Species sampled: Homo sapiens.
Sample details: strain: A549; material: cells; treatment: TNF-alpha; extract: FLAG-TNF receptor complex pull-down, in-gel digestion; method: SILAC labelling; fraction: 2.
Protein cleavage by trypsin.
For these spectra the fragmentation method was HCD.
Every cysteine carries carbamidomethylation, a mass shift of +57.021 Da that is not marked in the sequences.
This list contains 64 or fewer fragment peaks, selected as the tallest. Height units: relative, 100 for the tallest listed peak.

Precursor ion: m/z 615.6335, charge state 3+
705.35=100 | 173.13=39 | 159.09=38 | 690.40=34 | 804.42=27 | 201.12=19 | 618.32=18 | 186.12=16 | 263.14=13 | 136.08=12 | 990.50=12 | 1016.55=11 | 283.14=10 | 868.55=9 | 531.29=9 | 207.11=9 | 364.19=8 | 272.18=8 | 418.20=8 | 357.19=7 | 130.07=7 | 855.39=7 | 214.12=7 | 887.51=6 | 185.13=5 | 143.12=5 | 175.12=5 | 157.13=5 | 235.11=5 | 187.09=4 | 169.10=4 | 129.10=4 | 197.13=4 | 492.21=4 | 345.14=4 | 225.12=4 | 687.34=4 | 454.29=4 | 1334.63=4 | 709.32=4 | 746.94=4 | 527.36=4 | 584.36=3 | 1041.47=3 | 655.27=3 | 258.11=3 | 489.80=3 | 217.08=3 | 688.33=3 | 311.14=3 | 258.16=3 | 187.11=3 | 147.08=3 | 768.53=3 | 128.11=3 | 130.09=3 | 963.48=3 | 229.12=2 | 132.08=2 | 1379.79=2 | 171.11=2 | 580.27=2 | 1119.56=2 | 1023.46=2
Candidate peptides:
1) TVYFSEQWVSSLNER	99%
Formula: C83H121N21O27
Monoisotopic mass: 1843.8741 Da
Cleavages seen: 10 of 14
From protein: Kinesin-like protein KIF11 (KIF11, P52732)
Organism: Homo sapiens
Ion assignments:
- 136.08: imm. Y
- 159.09: imm. W
- 169.10: internal-VS-18
- 173.13: a2
- 175.12: y1
- 187.11: internal-VS
- 201.12: b2
- 207.11: internal-FS-28
- 217.08: internal-SE
- 235.11: internal-FS
- 258.11: internal-EQ
- 263.14: internal-VY
- 283.14: internal-YF-28
- 311.14: internal-YF
- 345.14: internal-SEQ
- 364.19: b3
- 418.20: y3
- 492.21: internal-FSEQ
- 531.29: y4
- 580.27: b5-18
- 618.32: y5
- 687.34: y6-18
- 688.33: y6-17
- 705.35: y6
- 709.32: b6-18
- 804.42: y7
- 855.39: b7
- 990.50: y8
- 1023.46: b8-18
- 1041.47: b8
- 1334.63: y11